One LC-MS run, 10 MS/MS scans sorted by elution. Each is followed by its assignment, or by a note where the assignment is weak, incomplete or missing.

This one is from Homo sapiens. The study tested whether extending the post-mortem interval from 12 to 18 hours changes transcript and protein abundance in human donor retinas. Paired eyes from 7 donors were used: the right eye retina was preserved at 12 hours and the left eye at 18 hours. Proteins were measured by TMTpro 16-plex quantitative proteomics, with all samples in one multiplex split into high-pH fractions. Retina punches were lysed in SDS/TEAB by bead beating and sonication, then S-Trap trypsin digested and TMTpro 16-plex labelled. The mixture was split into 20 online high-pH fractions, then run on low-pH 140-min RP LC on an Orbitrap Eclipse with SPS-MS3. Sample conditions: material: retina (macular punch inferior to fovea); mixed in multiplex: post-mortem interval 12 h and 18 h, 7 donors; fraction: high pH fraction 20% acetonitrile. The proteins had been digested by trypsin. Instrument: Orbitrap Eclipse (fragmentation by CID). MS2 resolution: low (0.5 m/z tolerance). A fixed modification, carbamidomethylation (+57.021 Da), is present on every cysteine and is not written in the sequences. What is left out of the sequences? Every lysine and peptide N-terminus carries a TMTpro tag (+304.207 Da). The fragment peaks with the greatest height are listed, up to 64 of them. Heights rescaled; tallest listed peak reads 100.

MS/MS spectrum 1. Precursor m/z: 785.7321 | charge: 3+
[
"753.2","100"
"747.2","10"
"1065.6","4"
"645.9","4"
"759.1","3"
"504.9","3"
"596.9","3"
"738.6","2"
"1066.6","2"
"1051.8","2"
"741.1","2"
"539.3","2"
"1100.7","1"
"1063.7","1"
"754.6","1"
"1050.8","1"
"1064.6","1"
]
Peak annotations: 1065.6 (y11), 504.9 (b3 2+ +KRD), 645.9 (b5 2+ +S[Phospho]D), 596.9 (b5-H3PO4 2+), 753.2 (p-H3PO4 3+), 1066.6 (y11 M+1)
Rank 1: KRDS[Phospho]DAGSSTPTTSTR [90%]
Modifications: phosphorylation on S4
Protein's organism: Homo sapiens

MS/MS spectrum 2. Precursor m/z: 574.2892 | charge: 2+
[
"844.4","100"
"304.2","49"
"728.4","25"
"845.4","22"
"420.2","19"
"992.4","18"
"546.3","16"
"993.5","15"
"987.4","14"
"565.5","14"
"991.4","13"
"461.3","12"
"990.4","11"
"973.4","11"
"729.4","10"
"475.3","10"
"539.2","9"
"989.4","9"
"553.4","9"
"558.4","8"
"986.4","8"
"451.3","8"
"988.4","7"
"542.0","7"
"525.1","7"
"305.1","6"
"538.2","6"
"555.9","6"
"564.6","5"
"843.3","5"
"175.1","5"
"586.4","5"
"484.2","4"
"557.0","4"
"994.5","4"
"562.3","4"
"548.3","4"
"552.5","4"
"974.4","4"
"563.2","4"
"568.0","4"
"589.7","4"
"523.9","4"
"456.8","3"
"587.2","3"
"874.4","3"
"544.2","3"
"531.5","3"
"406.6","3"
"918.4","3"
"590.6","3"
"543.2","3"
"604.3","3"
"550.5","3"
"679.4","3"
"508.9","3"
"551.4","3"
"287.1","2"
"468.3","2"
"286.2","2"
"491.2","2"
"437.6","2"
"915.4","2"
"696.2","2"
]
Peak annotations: 175.1 (y1 +R), 304.2 (y2 +E), 729.4 (b4), 844.4 (b5 +D), 973.4 (b6 +E), 286.2 (y2-H2O), 287.1 (y2-NH3), 548.3 (y4-H2O), 565.5 (p-H2O 2+), 845.4 (b5 M+1), 974.4 (b6 M+1)
Rank 1: GYGFDER [40%]

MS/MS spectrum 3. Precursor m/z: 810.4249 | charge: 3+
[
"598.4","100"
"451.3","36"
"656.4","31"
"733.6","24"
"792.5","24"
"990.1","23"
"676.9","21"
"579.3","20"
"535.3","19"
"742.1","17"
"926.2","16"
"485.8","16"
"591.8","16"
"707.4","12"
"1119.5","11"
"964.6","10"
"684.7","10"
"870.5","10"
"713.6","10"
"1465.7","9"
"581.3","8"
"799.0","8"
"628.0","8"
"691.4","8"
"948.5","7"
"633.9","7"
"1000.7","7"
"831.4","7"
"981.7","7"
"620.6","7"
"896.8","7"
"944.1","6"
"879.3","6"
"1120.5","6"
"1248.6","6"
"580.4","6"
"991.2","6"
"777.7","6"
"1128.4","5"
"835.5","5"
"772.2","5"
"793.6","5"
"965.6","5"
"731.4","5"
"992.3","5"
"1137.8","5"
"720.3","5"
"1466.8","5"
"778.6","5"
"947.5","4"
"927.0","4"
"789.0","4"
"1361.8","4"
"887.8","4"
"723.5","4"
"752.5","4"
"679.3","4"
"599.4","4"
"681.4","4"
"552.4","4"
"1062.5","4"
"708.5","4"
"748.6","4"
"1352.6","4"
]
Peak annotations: 451.3 (y1 +K), 579.3 (y2 +Q), 707.4 (y3 +Q), 835.5 (y4 +Q), 964.6 (y5 +E), 948.5 (y14 2+), 1352.6 (b11), 676.9 (b11 2+), 1465.7 (b12 +I), 733.6 (b12 2+), 926.2 (b15 2+ +EQQ), 990.1 (b16 2+ +Q), 947.5 (y5-NH3), 723.5 (y10-H3PO4 2+), 628.0 (b11-H3PO4 2+), 684.7 (b12-H3PO4 2+), 580.4 (y2 M+1), 708.5 (y3 M+1), 965.6 (y5 M+1), 1466.8 (b12 M+1)
Rank 1: AASPPASAS[Phospho]DLIEQQQK [45%]; else AAS[Phospho]PPASASDLIEQQQK [40%]; else AASPPAS[Phospho]ASDLIEQQQK [10%]
The site of the modification is ambiguous.
Protein's organism: Homo sapiens

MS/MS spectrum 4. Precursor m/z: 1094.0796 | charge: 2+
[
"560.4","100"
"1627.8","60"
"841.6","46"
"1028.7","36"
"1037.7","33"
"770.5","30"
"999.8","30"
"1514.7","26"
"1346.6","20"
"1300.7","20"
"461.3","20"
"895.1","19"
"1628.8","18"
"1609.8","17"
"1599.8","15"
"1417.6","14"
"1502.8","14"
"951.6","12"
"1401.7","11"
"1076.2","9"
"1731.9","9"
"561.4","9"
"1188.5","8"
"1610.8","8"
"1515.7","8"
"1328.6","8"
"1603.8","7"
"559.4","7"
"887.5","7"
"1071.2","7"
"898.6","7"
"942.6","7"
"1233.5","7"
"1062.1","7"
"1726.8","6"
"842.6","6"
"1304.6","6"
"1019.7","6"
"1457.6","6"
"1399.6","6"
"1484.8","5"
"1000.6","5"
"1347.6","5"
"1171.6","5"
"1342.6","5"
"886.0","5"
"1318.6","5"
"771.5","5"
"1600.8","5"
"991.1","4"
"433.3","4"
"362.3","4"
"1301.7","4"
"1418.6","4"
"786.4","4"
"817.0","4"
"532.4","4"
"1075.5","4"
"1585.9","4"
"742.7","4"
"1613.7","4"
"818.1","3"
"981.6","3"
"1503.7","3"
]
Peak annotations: nothing assigned
Rank 1: no peptide assigned

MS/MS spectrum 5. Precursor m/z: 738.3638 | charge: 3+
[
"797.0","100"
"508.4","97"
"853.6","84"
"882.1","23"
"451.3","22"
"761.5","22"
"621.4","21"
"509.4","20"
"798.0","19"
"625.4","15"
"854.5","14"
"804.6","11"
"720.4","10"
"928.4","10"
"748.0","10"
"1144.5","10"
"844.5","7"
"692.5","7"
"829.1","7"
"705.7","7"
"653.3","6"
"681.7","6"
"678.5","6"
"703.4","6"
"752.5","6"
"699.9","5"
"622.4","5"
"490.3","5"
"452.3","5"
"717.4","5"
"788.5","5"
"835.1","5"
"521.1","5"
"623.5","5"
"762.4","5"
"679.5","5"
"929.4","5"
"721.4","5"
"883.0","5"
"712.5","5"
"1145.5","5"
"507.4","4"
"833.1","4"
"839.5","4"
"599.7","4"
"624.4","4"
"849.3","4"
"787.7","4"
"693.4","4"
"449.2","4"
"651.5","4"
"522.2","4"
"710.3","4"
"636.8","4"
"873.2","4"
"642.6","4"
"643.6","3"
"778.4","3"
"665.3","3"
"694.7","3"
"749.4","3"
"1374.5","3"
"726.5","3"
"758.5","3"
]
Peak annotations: 451.3 (y1 +K), 508.4 (y2 +G), 621.4 (y3 +L), 692.5 (y4 +A), 839.5 (y5 +M[Oxidation]), 699.9 (y10 2+), 928.4 (b5), 1144.5 (b7 +SE), 1374.5 (b9 +TE), 761.5 (b10 2+ +M[Oxidation]), 797.0 (b11 2+ +A), 853.6 (b12 2+ +L), 882.1 (b13 2+ +G), 490.3 (y2-H2O), 717.4 (b4-H3PO4), 712.5 (b10-H3PO4 2+), 748.0 (b11-H3PO4 2+), 804.6 (b12-H3PO4 2+), 833.1 (b13-H3PO4 2+), 452.3 (y1 M+1), 509.4 (y2 M+1), 622.4 (y3 M+1), 693.4 (y4 M+1), 929.4 (b5 M+1), 1145.5 (b7 M+1)
Rank 1: DMS[Phospho]PLSETEM[Oxidation]ALGK [90%]; else DMSPLS[Phospho]ETEM[Oxidation]ALGK [5%]
The site of the modification is ambiguous.
Modifications: phosphorylation on S3 and oxidation on M10
Protein's organism: Homo sapiens

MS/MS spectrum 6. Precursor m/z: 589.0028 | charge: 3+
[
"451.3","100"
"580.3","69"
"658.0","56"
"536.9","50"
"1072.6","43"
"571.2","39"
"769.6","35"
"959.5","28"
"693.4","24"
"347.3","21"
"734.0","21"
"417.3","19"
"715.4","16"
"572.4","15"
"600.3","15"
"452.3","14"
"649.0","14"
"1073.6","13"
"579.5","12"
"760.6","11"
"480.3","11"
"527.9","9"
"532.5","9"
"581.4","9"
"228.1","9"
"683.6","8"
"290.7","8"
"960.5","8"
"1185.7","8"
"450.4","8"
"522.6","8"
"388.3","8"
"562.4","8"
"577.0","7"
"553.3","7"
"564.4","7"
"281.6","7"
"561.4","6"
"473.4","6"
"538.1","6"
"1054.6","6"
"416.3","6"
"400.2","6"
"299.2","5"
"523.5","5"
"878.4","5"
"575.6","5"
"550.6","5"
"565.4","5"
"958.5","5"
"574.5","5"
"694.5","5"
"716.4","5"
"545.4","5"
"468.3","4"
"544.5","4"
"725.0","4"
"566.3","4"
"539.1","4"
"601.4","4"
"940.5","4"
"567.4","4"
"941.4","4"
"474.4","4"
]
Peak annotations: 451.3 (y1 +K), 564.4 (y2 +L), 693.4 (y3 +E), 347.3 (y3 2+), 958.5 (y5 +HQ), 580.3 (y7 2+ +SL), 1072.6 (b7), 658.0 (b9 2+ +EL), 649.0 (b9-H2O 2+), 579.5 (a3), 452.3 (y1 M+1), 1073.6 (b7 M+1)
Rank 1: MNGSLHQELK [55%]

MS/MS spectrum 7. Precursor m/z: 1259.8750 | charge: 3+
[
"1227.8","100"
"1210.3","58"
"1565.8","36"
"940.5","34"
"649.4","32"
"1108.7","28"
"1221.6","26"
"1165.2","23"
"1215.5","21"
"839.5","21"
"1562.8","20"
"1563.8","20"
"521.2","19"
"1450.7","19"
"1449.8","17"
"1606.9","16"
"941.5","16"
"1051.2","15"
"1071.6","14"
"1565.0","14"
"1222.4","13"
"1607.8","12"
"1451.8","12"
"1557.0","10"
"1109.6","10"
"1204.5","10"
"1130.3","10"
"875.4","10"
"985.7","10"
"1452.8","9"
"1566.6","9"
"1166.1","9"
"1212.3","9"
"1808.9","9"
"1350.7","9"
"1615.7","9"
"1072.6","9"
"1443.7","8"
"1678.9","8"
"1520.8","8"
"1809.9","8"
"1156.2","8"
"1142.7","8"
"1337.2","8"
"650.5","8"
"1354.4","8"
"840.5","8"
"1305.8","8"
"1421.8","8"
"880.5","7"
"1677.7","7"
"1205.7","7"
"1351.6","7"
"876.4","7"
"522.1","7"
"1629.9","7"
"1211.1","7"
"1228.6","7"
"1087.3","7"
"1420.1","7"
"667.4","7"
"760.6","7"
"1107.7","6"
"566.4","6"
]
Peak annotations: 566.4 (y2 +DK), 667.4 (y3 +T), 839.5 (y5 +GD), 940.5 (y6 +T), 1071.6 (y7 +M), 1142.7 (y8 +A), 1443.7 (y11 +GED), 985.7 (y15 2+), 1051.2 (y16 2+ +M), 1108.7 (y17 2+ +D), 1165.2 (y18 2+ +L), 649.4 (b3 +MNV), 875.4 (b5 +PE), 1107.7 (b7 +TM), 1221.6 (b8 +N), 1350.7 (b9 +E), 1449.8 (b10 +V), 1562.8 (b11 +L), 1677.7 (b12 +D), 1808.9 (b13 +M), 1606.9 (b26 2+), 1204.5 (b8-NH3), 1212.3 (b19-H3PO4 2+), 840.5 (y5 M+1), 876.4 (b5 M+1), 941.5 (y6 M+1), 1072.6 (y7 M+1), 1205.7 (b8-NH3 M+1), 1222.4 (b8 M+1), 1351.6 (b9 M+1), 1450.7 (b10 M+1), 1563.8 (b11 M+1), 1678.9 (b12 M+1), 1809.9 (b13 M+1)
Rank 1: MNVPETMNEVLDMS[Phospho]DDEGEDAMTGDTDK [99%]
Modifications: phosphorylation on S14
Protein's organism: Homo sapiens

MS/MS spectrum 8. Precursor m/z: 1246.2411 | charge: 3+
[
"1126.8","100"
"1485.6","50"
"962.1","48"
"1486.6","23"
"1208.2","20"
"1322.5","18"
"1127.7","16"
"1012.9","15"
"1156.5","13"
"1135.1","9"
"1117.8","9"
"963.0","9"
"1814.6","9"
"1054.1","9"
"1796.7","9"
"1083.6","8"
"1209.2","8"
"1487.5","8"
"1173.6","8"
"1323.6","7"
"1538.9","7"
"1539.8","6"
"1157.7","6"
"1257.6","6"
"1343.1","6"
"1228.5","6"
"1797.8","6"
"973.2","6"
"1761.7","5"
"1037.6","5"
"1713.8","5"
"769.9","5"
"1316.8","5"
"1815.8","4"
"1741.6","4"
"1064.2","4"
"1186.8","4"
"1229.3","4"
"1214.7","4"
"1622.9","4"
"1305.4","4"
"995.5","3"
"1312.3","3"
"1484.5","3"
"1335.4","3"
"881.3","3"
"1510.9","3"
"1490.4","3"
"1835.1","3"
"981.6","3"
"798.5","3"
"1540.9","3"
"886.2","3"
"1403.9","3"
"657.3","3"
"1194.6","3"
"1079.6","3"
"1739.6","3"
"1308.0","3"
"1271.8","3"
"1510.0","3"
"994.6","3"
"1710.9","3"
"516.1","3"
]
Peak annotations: 516.1 (y5), 1156.5 (y10), 1257.6 (y11 +T), 1538.9 (y14 +PAL), 769.9 (y14 2+), 962.1 (y18 2+), 1012.9 (y19 2+ +T), 1126.8 (y21 2+ +PM), 1208.2 (y22 2+ +Y), 1322.5 (b8), 1485.6 (b9 +Y), 1713.8 (b11 +PM), 1814.6 (b12 +T), 1305.4 (b8-NH3), 1796.7 (b12-H2O), 1135.1 (b18-H3PO4 2+), 1157.7 (y10 M+1), 1323.6 (b8 M+1), 1486.6 (b9 M+1), 1539.8 (y14 M+1), 1797.8 (b12-H2O M+1), 1815.8 (b12 M+1)
Rank 1: SDS[Phospho]YQEDIYPMTPGTEPALTPDEWLGGINR [40%]; else S[Phospho]DSYQEDIYPMTPGTEPALTPDEWLGGINR [35%]; else SDSY[Phospho]QEDIYPMTPGTEPALTPDEWLGGINR [15%]
The site of the modification is ambiguous.
Protein's organism: Homo sapiens

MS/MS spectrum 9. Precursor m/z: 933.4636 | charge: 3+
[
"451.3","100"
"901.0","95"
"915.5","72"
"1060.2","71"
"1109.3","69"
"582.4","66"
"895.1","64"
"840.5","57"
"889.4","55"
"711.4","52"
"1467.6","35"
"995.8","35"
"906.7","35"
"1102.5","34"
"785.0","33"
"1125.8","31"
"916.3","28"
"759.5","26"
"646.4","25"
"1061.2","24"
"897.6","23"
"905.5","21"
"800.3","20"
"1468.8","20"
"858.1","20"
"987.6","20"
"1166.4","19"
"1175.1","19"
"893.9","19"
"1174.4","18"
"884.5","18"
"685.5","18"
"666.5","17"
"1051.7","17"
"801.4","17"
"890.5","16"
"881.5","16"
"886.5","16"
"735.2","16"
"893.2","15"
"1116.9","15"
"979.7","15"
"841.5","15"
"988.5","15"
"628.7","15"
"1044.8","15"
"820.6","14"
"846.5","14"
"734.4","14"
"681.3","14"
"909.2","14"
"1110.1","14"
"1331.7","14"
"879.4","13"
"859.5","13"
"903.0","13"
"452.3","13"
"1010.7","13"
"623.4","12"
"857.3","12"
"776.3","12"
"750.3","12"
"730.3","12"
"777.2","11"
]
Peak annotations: 451.3 (y1 +K), 582.4 (y2 +M), 711.4 (y3 +E), 840.5 (y4 +E), 987.6 (y5 +F), 1102.5 (y6 +D), 1331.7 (y8 +TQ), 666.5 (y8 2+), 646.4 (b3 +ELV), 759.5 (b4 +L), 846.5 (b5 +S), 1467.6 (b10), 734.4 (b10 2+), 785.0 (b11 2+ +T), 906.7 (b13 2+ +QD), 1044.8 (b15 2+ +FE), 1109.3 (b16 2+ +E), 915.5 (b6-H3PO4), 685.5 (b10-H3PO4 2+), 897.6 (b13-H2O 2+), 995.8 (b15-H3PO4 2+), 1060.2 (b16-H3PO4 2+), 1125.8 (b17-H3PO4 2+), 901.0 (p-H3PO4 3+), 452.3 (y1 M+1), 841.5 (y4 M+1), 916.3 (b6-H3PO4 M+1), 988.5 (y5 M+1), 1468.8 (b10 M+1)
Rank 1: ELVLSS[Phospho]PEDLTQDFEEMK [90%]; else ELVLS[Phospho]SPEDLTQDFEEMK [10%]
The site of the modification is ambiguous.
Modifications: phosphorylation on S6
Protein's organism: Homo sapiens

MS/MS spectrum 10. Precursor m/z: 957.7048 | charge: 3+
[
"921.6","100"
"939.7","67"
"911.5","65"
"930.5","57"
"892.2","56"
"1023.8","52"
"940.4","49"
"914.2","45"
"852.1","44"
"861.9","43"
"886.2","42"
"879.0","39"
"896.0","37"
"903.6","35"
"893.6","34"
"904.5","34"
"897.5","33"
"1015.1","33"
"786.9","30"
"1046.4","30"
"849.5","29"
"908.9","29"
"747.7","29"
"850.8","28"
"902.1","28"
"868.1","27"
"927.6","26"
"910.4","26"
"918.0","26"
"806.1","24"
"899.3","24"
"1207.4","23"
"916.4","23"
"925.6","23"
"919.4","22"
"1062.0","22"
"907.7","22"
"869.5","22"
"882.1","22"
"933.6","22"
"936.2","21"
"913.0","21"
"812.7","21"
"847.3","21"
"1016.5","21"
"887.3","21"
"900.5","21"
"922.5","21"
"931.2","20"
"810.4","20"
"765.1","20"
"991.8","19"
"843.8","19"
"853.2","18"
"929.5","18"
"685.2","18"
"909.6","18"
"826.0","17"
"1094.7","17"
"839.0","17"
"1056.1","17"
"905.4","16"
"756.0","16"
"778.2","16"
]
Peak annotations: nothing assigned
Rank 1: unassigned